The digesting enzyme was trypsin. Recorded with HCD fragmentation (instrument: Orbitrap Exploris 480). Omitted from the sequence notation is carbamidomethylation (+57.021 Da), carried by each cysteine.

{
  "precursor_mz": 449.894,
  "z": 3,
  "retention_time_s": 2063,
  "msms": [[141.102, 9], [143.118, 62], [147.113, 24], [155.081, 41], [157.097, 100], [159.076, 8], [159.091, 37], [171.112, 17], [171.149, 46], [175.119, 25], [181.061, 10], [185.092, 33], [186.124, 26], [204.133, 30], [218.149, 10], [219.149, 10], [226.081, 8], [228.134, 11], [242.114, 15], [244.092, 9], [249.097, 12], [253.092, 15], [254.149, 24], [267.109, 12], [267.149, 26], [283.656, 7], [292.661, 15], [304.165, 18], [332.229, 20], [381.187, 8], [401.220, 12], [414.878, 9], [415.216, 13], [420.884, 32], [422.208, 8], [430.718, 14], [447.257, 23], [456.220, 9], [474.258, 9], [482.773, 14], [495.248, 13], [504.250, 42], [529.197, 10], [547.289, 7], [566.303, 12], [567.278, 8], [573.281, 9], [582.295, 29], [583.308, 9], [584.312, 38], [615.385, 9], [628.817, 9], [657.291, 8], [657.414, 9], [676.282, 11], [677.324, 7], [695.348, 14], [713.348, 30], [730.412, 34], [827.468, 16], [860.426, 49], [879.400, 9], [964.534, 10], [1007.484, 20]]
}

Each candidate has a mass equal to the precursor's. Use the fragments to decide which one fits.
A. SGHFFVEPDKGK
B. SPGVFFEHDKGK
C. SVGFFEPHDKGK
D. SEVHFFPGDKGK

B, that is, SPGVFFEHDKGK. Matched b and y ions: 4 for A, 14 for B, 6 for C and 5 for D.

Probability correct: 99%
Matched peaks: 147.113 [y1] | 204.133 [y2] | 332.229 [y3] | 447.257 [y4] | 584.312 [y5] | 292.661 [y5 2+] | 713.348 [y6] | 860.426 [y7] | 430.718 [y7 2+] | 1007.484 [y8] | 504.250 [y8 2+] | 582.295 [y10 2+] | 420.884 [y11 3+] | 185.092 [b2] | 242.114 [b3] | 186.124 [y2-H2O] | 566.303 [y5-H2O] | 567.278 [y5-NH3] | 283.656 [y5-H2O 2+] | 695.348 [y6-H2O] | 422.208 [y7-NH3 2+] | 495.248 [y8-H2O 2+] | 573.281 [y10-H2O 2+] | 157.097 [a2] | 155.081 [int(PG)] | 249.097 [int(EH-H2O)] | 253.092 [int(HD)] | 254.149 [int(PGV)] | 267.109 [int(EH)] | 304.165 [int(GVF)] | 381.187 [int(HDK)] | 401.220 [int(PGVF)] | 677.324 [int(PGVFFE)]